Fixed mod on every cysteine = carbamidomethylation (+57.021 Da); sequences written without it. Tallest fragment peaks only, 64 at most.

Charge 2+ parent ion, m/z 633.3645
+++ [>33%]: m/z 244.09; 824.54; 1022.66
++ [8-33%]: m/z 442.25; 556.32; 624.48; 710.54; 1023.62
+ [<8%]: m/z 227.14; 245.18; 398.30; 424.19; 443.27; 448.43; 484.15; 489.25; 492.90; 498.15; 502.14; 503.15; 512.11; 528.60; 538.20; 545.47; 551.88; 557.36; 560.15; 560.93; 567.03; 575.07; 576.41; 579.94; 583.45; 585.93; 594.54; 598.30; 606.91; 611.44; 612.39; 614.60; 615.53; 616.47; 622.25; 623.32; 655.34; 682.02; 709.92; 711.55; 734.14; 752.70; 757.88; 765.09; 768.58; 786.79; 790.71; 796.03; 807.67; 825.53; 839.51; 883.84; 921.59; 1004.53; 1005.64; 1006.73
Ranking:
* RLIDIVNPTPQ, very strong
Modifications: none
Molecular formula: C56H96N16O17
Calculated monoisotopic mass: 1264.7139 Da
Bonds covered: 5 of 10
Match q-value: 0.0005
Protein match: Small ribosomal subunit protein uS10 (rpsJ, P21471)
Protein positions: 72-82
Taxon: Bacillus subtilis
Measured neutral mass: 1264.714 Da
Stretches of unproven order: R1-D4, P8-T9, P10-Q11
Peak annotations: 1022.66 = b9, 244.09 = y2, 824.54 = b7, 624.48 = precursor-H2O++, 1023.62 = b9 M+1, 710.54 = b6, 556.32 = y5, 442.25 = y4, 825.53 = b7 M+1, 611.44 = b5, 711.55 = b6 M+1, 557.36 = y5 M+1, 655.34 = y6, 594.54 = b5-NH3, 1005.64 = b9-NH3, 424.19 = y4-H2O, 768.58 = y7, 612.39 = b5 M+1, 227.14 = y2-NH3, 443.27 = y4 M+1, 1006.73 = b9-NH3 M+1

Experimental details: Taxonomy: Bacillus subtilis subsp. subtilis str. 168. Cleaved with trypsin. Fragmentation: CID. MS2 resolution: low (0.5 m/z tolerance).